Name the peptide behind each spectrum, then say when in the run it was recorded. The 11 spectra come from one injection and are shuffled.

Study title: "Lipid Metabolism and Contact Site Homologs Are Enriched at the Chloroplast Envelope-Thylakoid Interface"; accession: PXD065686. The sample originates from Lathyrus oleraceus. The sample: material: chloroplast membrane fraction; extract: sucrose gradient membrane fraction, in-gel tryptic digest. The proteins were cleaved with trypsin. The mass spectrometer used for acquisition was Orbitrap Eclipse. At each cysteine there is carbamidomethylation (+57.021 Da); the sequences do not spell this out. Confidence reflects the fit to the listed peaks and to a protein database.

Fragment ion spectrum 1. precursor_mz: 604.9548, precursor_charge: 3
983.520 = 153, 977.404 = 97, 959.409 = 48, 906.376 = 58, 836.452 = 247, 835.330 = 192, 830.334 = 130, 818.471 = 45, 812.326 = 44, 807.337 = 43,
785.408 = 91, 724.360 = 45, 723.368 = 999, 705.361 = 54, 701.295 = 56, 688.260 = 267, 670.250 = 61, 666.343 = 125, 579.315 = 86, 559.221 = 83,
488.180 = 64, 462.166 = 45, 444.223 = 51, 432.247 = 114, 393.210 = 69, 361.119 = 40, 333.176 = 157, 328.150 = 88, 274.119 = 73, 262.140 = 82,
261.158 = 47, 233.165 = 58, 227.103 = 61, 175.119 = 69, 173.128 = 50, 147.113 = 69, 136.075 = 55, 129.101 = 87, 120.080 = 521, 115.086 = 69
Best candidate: AAPETCAEFLGSFVADK
Confidence: 99%
Also possible: none
Assignments: y1 (147.113), y2 (262.140), y3 (333.176), y4 (432.247), y5 (579.315), y6 (666.343), y7 (723.368), y8 (836.452), y9 (983.520), b7 (701.295), b8 (830.334), b9 (977.404), y1-18 (129.101), y7-18 (705.361), b8-18 (812.326), a2 (115.086), int PE (227.103), int FL-28 (233.165), int FL (261.158), int PET (328.150), int CAE (361.119), int ETCA (462.166), int PETC (488.180), int PETCA (559.221), int PETCAE (688.260), immonium F (120.080)
Elution time: 85.5 minutes

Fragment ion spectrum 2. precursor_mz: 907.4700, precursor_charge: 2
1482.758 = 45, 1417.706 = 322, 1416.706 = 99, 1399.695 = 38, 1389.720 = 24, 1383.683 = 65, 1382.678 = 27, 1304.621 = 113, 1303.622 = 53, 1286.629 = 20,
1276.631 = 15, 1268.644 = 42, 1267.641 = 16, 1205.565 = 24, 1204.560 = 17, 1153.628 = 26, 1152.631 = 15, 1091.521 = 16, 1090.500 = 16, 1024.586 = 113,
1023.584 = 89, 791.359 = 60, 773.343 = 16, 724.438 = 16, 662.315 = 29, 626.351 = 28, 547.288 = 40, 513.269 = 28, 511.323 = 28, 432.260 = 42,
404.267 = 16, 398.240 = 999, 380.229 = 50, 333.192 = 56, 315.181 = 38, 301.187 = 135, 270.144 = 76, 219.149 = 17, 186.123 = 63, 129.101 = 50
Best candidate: GKFVDDEPTTGGVIPPGK
Confidence: 99%
Also possible: none
Assignments: y3 (301.187), y4 (398.240), y5 (511.323), y8 (724.438), y11 (1023.584), y12 (1152.631), y13 (1267.641), y14 (1382.678), b2 (186.123), b3 (333.192), b4 (432.260), b5 (547.288), b6 (662.315), b7 (791.359), b10 (1090.500), b12 (1204.560), b13 (1303.622), b14 (1416.706), y1-18 (129.101), y4-18 (380.229), b3-18 (315.181), b7-18 (773.343), b14-17 (1399.695), a4 (404.267), int PTTGGV (513.269), y11 isotope (1024.586), b12 isotope (1205.565)
Elution time: 48.5 minutes

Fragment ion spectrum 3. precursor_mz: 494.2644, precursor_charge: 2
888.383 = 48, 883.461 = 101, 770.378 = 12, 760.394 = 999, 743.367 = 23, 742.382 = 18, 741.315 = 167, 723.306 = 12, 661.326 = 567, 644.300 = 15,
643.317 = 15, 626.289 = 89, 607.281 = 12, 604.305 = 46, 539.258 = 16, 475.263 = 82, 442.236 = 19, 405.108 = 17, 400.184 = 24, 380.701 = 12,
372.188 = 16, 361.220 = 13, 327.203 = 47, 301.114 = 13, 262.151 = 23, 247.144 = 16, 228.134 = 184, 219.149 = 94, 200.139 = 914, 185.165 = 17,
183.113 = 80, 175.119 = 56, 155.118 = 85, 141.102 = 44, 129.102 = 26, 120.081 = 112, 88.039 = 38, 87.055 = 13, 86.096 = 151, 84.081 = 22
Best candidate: NIVGENVSR
Confidence: 99%
Also possible: none
Assignments: y1 (175.119), y2 (262.151), y3 (361.220), y4 (475.263), y5 (604.305), y6 (661.326), y7 (760.394), y7^2+ (380.701), b2 (228.134), b3 (327.203), y6-18 (643.317), y6-17 (644.300), y7-18 (742.382), y7-17 (743.367), y7-17^2+ (372.188), a1 (87.055), a2 (200.139), int GEN (301.114), int VGEN (400.184), immonium L/I (86.096)
Likely interfering peptide: VFDSSYNR, charge 2, m/z 494.23; its peaks: b2 (247.144), y4 (539.258), y5 (626.289), y6 (741.315), y7 (888.383)
Elution time: 20.9 minutes

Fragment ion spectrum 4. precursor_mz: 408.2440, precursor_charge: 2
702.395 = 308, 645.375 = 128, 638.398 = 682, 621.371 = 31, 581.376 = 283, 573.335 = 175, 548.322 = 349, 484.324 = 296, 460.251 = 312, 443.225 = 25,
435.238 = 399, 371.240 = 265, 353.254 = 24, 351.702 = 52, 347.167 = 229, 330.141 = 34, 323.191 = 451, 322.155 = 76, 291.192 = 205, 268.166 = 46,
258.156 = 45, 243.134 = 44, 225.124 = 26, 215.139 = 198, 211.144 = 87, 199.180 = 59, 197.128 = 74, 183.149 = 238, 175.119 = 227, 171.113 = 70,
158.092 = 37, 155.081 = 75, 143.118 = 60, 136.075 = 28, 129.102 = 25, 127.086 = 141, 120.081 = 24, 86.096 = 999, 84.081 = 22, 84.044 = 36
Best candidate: IGPLLM[Oxidation]R
Confidence: 99%
Also possible: none
Assignments: y1 (175.119), y2 (322.155), y3 (435.238), y4 (548.322), y5 (645.375), y5^2+ (323.191), y6 (702.395), y6^2+ (351.702), b2 (171.113), b3 (268.166), y1-17 (158.092), y2-64 (258.156), y3-64 (371.240), y4-64 (484.324), y5-64 (581.376), y5-64^2+ (291.192), y6-64 (638.398), a2 (143.118), int GP-28 (127.086), int GP (155.081), int PL-28 (183.149), int PL (211.144), immonium L/I (86.096)
Elution time: 38.8 minutes

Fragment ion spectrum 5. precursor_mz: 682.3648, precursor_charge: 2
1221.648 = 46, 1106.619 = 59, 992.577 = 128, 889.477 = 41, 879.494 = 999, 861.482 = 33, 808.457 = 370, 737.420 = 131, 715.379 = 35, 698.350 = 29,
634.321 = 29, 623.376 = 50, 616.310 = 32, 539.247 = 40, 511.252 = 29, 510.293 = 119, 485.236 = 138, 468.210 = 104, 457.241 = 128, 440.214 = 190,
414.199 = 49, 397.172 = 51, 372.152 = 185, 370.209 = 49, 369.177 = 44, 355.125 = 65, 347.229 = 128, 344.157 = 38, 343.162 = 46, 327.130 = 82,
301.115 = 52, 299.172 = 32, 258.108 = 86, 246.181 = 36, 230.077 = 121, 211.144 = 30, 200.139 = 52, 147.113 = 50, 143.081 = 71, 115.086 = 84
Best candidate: AADNIAANLYTVK
Confidence: 99%
Also possible: none
Assignments: y1 (147.113), y2 (246.181), y3 (347.229), y4 (510.293), y5 (623.376), y6 (737.420), y7 (808.457), y8 (879.494), y9 (992.577), y10 (1106.619), y11 (1221.648), b2 (143.081), b3 (258.108), b4 (372.152), b5 (485.236), y8-18 (861.482), b4-17 (355.125), b5-17 (468.210), b6-17 (539.247), a2 (115.086), a4 (344.157), a5 (457.241), int DN (230.077), int NIA (299.172), int ADN (301.115), int DNI (343.162), int NIAA (370.209), int ADNI (414.199)
Elution time: 61.3 minutes

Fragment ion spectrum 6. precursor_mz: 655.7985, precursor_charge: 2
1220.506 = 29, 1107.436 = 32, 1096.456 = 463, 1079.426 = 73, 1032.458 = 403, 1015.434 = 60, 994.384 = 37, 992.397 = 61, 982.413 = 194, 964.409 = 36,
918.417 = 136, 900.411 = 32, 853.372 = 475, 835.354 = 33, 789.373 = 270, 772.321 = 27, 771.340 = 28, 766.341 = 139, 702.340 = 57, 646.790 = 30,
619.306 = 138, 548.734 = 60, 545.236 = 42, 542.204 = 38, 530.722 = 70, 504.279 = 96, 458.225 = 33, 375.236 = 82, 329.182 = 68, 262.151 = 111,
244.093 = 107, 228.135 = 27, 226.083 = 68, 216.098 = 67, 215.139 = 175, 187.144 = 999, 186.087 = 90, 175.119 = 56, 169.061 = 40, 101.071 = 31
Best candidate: TLNESM[Oxidation]DELSR
Confidence: 99%
Also possible: none
Assignments: y1 (175.119), y2 (262.151), y3 (375.236), y4 (504.279), y5 (619.306), y6 (766.341), y7 (853.372), y8 (982.413), y9 (1096.456), y9^2+ (548.734), b2 (215.139), b3 (329.182), b4 (458.225), y6-64 (702.340), y7-64 (789.373), y7-18 (835.354), y8-64 (918.417), y8-18 (964.409), y9-64 (1032.458), y9-17 (1079.426), a2 (187.144), prec-18^2+ (646.790), int NE-28 (216.098), int NE-18 (226.083), int LN (228.135), int NE (244.093)
Elution time: 25.1 minutes

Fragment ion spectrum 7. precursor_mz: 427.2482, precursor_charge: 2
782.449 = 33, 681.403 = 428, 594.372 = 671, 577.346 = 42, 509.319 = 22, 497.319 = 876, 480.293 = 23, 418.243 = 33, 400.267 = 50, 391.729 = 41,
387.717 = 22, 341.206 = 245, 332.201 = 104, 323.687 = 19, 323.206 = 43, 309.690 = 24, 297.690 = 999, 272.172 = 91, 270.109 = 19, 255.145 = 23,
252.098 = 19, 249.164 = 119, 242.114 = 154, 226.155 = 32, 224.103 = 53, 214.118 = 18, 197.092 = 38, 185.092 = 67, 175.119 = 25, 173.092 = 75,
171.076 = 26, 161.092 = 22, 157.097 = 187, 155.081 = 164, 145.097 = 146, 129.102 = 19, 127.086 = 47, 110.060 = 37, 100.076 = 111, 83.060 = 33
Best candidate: STAPPPKR
Confidence: 90%
Also possible: STAPPKPR (5%)
Assignments for the first candidate: y1 (175.119), y3 (400.267), y4 (497.319), y4^2+ (249.164), y5 (594.372), y5^2+ (297.690), y4-17 (480.293), y5-17 (577.346), b2-18 (171.076), b3-18 (242.114), a2 (161.092), prec-18^2+ (418.243), int TA-28 (145.097), int TA-18 (155.081), int TA (173.092), int PK (226.155), int PPK (323.206)
Elution time: 11.2 minutes

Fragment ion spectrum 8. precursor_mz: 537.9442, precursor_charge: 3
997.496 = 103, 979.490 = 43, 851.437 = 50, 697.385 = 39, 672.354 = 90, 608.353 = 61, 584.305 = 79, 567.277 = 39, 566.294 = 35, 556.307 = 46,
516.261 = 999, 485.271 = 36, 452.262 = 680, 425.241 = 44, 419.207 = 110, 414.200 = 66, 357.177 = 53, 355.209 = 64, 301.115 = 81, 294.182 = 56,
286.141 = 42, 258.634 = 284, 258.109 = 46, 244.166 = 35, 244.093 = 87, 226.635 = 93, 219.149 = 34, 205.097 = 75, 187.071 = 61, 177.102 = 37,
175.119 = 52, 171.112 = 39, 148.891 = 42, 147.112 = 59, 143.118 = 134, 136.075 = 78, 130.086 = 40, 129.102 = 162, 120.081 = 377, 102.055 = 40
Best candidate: GLDQGILGGEGVPPM[Oxidation]R
Confidence: 99%
Also possible: none
Assignments: y1 (175.119), y3 (419.207), y4 (516.261), y4^2+ (258.634), y6 (672.354), b2 (171.112), b3 (286.141), b4 (414.200), b6 (584.305), b7 (697.385), b11 (997.496), y3-64 (355.209), y4-64 (452.262), y4-64^2+ (226.635), y6-64 (608.353), y9-64 (851.437), b6-18 (566.294), b6-17 (567.277), b11-18 (979.490), a2 (143.118), a6 (556.307), int GE (187.071), int DQ (244.093), int VPP (294.182), int DQG (301.115), int LDQ (357.177), immonium E (102.055)
Elution time: 66.9 minutes

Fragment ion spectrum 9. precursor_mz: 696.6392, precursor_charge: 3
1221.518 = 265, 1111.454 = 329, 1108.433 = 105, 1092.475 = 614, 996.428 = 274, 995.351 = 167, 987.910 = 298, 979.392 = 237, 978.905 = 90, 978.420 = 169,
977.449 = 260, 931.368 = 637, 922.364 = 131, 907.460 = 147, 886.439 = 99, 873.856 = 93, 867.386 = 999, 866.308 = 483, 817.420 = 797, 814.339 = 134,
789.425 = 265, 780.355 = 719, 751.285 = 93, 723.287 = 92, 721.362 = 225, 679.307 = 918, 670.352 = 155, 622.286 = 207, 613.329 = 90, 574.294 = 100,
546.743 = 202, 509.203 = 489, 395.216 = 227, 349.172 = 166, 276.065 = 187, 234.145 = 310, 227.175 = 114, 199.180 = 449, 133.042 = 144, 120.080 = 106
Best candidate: LLDRDGFCDESTGLCDSK
Confidence: 99%
Also possible: none
Assignments: y2 (234.145), y3 (349.172), y4 (509.203), y5 (622.286), y6 (679.307), y7 (780.355), y8 (867.386), y9 (996.428), y10 (1111.454), y15^2+ (873.856), y16^2+ (931.368), y17^2+ (987.910), b2 (227.175), b5 (613.329), b6 (670.352), b7 (817.420), b8 (977.449), b9 (1092.475), b9^2+ (546.743), b10 (1221.518), y9-18 (978.420), y16-18^2+ (922.364), y17-18^2+ (978.905), a2 (199.180), a7 (789.425), int CD (276.065), immonium F (120.080), immonium C(cam) (133.042)
Elution time: 54.0 minutes

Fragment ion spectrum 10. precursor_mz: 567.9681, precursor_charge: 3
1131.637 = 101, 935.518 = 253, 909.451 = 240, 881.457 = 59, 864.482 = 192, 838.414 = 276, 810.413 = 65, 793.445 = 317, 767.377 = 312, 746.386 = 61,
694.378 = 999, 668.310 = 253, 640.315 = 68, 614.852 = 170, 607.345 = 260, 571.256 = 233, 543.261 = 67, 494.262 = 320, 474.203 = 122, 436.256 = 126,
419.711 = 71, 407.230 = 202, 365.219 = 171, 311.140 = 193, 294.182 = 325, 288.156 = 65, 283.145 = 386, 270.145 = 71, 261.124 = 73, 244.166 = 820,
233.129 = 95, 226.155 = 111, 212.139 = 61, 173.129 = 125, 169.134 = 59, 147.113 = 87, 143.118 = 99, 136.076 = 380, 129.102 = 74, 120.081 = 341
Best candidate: FYYPPVAAVSISYPK
Confidence: 99%
Also possible: none
Assignments: y1 (147.113), y2 (244.166), y3 (407.230), y4 (494.262), y5 (607.345), y6 (694.378), y7 (793.445), y8 (864.482), y9 (935.518), y11 (1131.637), y12^2+ (614.852), b2 (311.140), b3 (474.203), b4 (571.256), b5 (668.310), b6 (767.377), b7 (838.414), b8 (909.451), y1-18 (129.102), y2-18 (226.155), a2 (283.145), a4 (543.261), a5 (640.315), a8 (881.457), int YP-28 (233.129), int YP (261.124), int SIS-18 (270.145), int SIS (288.156), int PPV (294.182), int PPVA (365.219), int PPVAA (436.256), immonium F (120.081), immonium Y (136.076)
Elution time: 88.6 minutes

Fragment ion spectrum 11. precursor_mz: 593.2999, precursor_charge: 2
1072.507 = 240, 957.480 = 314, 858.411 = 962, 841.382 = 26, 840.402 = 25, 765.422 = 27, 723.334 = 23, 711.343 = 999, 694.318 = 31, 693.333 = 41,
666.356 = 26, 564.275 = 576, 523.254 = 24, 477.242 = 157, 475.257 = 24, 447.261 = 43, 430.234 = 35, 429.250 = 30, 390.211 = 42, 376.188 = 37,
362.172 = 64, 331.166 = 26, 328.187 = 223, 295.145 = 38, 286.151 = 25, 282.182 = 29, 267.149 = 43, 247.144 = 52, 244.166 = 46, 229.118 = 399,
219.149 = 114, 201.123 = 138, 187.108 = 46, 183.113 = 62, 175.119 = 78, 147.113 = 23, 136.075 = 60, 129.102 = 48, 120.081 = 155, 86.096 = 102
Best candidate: IDVFFSSSQR
Confidence: 99%
Also possible: none
Assignments: y1 (175.119), y3 (390.211), y4 (477.242), y5 (564.275), y6 (711.343), y7 (858.411), y8 (957.480), y9 (1072.507), b2 (229.118), b3 (328.187), b4 (475.257), y2-17 (286.151), y6-18 (693.333), y6-17 (694.318), y7-18 (840.402), y7-17 (841.382), a2 (201.123), a4 (447.261), int VF-28 (219.149), int VF (247.144), int FF-28 (267.149), int FF (295.145), int DVF (362.172), immonium L/I (86.096), immonium F (120.081)
Elution time: 63.2 minutes